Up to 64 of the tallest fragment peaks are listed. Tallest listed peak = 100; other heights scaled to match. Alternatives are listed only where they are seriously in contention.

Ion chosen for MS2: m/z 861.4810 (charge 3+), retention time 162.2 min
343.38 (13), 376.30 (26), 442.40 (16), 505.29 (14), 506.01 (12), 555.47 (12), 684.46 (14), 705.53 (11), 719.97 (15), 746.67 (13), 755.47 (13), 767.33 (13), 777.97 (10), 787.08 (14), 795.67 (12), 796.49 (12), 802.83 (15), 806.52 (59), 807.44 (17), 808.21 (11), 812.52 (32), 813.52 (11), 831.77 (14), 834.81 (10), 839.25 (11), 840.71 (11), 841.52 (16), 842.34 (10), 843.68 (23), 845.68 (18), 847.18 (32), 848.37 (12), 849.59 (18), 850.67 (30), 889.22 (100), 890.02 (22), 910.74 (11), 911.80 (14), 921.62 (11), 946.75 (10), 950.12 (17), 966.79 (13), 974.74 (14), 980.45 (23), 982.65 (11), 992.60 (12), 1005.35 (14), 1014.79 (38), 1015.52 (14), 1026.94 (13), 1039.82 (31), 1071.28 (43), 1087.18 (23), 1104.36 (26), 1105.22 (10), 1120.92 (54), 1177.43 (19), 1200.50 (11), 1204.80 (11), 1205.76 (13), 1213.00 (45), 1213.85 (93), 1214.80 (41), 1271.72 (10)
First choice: [TMT6plex]-LVLEQVVTSIASVADTAEEK[TMT6plex] + a sodium ion in place of a proton (+21.982 Da) (site open), fairly confident
From protein: Importin-5 (IPO5, O00410); Protein positions: 507-526; Organism: Homo sapiens; Precursor neutral mass: 2581.421 Da
Marked peaks:
343.38 13 b1
376.30 26 y1
442.40 16 b2
505.29 14 y2
506.01 12 ?
555.47 12 b3
684.46 14 b4
705.53 11 y4
719.97 15 ?
746.67 13 ?
755.47 13 ?
767.33 13 ?
777.97 10 ?
787.08 14 y13^2+
795.67 12 ?
796.49 12 ?
802.83 15 ?
806.52 59 y5
807.44 17 y5 M+1
808.21 11 ?
812.52 32 b5
813.52 11 b5 M+1
831.77 14 ?
834.81 10 ?
839.25 11 ?
840.71 11 ?
841.52 16 ?
842.34 10 ?
843.68 23 ?
845.68 18 ?
847.18 32 ?
848.37 12 ?
849.59 18 ?
850.67 30 ?
889.22 100 b15^2+
890.02 22 ?
910.74 11 ?
911.80 14 ?
921.62 11 ?
946.75 10 ?
950.12 17 y16^2+
966.79 13 ?
974.74 14 ?
980.45 23 ?
982.65 11 ?
992.60 12 ?
1005.35 14 ?
1014.79 38 y17^2+
1015.52 14 ?
1026.94 13 ?
1039.82 31 b18^2+
1071.28 43 y18^2+
1087.18 23 ?
1104.36 26 b19^2+
1105.22 10 ?
1120.92 54 y19^2+
1177.43 19 ?
1200.50 11 ?
1204.80 11 ?
1205.76 13 ?
1213.00 45 ?
1213.85 93 ?
1214.80 41 ?
1271.72 10 y10

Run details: Organism(s): Homo sapiens. The proteins were cleaved with trypsin. Setup: Orbitrap Fusion Lumos, CID. Fragment m/z values are accurate only to about 0.5.